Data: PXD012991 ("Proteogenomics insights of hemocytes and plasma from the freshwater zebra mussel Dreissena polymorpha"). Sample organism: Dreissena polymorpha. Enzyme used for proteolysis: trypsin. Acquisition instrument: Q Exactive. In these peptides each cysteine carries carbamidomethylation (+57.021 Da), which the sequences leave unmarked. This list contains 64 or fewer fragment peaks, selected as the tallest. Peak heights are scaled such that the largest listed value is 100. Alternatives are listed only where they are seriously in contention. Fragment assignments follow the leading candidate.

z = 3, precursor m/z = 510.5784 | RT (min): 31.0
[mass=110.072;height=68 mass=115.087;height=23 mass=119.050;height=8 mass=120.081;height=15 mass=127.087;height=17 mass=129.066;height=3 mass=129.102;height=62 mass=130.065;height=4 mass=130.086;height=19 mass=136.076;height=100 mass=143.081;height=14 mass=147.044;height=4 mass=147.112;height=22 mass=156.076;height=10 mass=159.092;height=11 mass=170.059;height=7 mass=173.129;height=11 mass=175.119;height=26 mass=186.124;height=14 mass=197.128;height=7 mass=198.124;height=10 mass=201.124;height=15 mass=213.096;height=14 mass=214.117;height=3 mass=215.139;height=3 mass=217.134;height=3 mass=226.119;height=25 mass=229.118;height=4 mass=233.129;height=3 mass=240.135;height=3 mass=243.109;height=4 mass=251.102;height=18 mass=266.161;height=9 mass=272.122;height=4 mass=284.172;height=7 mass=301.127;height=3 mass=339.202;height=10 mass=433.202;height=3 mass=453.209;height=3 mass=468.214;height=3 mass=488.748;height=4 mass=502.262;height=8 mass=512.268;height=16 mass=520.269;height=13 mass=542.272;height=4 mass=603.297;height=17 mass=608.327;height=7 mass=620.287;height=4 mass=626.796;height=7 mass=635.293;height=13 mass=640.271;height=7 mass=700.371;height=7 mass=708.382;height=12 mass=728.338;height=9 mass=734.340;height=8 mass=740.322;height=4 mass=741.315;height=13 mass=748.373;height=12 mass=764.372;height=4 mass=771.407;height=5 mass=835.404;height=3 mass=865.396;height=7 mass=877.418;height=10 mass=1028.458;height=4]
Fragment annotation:
147.112 → y1 +K
284.172 → y2 +H
512.268 → y4 +PM
728.338 → y6 +SE
865.396 → y7 +H
433.202 → y7^2+
1028.458 → y8 +Y
502.262 → b4
129.102 → y1-18
130.086 → y1-17
266.161 → y2-18
626.796 → y10-17^2+
243.109 → b2-18
233.129 → a2
339.202 → internal PQL
542.272 → internal QLYH
110.072 → imm(H)
136.076 → imm(Y)
Rank 1: YPQLYHSEPMHK (0.99)
Modified residues: none | Explained intensity: 46% | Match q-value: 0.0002 | Observed mass: 1528.713 Da | Residues the ladder does not order: Y1-L4, S7-E8, P9-M10